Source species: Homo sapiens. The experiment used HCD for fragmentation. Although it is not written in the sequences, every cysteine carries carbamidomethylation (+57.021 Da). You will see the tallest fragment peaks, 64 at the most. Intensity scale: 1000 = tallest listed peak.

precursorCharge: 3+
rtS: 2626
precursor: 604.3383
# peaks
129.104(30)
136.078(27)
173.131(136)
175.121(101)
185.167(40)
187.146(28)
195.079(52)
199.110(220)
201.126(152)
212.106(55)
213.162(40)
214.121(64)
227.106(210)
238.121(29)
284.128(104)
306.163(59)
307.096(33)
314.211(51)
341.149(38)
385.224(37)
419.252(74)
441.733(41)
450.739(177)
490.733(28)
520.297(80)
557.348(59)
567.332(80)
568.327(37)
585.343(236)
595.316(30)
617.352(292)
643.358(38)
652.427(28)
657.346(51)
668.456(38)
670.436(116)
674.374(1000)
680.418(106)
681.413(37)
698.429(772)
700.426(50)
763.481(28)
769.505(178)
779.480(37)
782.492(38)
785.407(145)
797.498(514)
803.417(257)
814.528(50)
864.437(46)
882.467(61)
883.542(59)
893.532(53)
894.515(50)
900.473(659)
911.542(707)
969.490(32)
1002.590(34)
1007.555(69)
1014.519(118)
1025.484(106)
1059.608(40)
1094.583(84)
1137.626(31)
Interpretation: N[Deamidated]LRSLLVNPEGPTLMR, probability 0.99
Modifications: deamidation on N1 | Monoisotopic mass: 1809.9771 Da | Error: +8.8 ppm | Bond coverage: 12 of 15 | Precursor neutral mass: 1809.993 Da | Stretches of unproven order: N1-R3, S4-L5
Peak labels: 674.374 (y6); 698.429 (b6); 911.542 (b8); 900.473 (y8); 797.498 (b7); 617.352 (y5); 803.417 (y7); 585.343 (b5); 199.110 (internal PT); 227.106 (internal PE); 769.505 (a7); 450.739 (y8^2+); 201.126 (a2); 785.407 (y7-18); 1014.519 (y9); 670.436 (a6); 680.418 (b6-18); 284.128 (internal PEG); 175.121 (y1); 520.297 (y4); 567.332 (b5-18); 419.252 (y3); 214.121 (internal VN); 882.467 (y8-18); 306.163 (y2); 883.542 (a8); 557.348 (a5); 212.106 (internal NP); 893.532 (b8-18); 314.211 (internal SLL); 657.346 (y6-17); 894.515 (b8-17); 441.733 (y8-18^2+); 185.167 (internal LV-28); 213.162 (internal LV); 341.149 (internal NPE); 779.480 (b7-18); 385.224 (b3); 595.316 (internal PEGPTL)